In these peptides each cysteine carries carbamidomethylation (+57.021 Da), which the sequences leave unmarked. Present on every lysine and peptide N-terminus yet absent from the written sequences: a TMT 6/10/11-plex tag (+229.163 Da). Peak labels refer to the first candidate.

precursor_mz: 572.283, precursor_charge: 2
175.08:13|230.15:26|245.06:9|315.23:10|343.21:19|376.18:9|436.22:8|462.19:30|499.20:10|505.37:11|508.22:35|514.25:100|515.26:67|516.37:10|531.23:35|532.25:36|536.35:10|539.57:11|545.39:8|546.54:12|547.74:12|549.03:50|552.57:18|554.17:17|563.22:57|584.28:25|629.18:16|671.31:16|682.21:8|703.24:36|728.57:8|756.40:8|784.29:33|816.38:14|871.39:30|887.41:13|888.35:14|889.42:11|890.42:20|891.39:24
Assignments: y1 +R (175.08) | y4 +SLS (462.19) | y5 +S[Phospho] (629.18) | b1 +L (343.21) | b4 +GDS[Phospho] (682.21) | y2-NH3 (245.06) | y5-H3PO4 (531.23) | y7-H3PO4 (703.24) | b4-H3PO4 (584.28) | b5-H3PO4 (671.31) | b7-H3PO4 (871.39) | b7-H3PO4²⁺ (436.22) | a1 (315.23) | y7-NH3 or b6-H3PO4 (784.29) | prec-H2O²⁺ (563.22)
What it could be:
  LGDS[Phospho]SLSR (prob. 0.90)
PTMs: phosphorylation on S4; Elemental formula: C41[13C]4H80N12[15N]O19P; Share of listed intensity explained: 38%; Cleavages seen: 4 of 7; From protein: Eukaryotic translation initiation factor 3 subunit A (EIF3A, Q14152); Species: Homo sapiens; Stretches of unproven order: G2-D3, S5-S7

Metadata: The sample was prepared from Homo sapiens. Recorded for this sample: material: liver biopsy; clinical group: chronic hepatitis C virus infection; treatment: before and after direct-acting antiviral therapy mixed in TMT plex. For these measurements the instrument was Orbitrap Fusion. Low-resolution MS/MS; allow 0.5 m/z on fragment masses.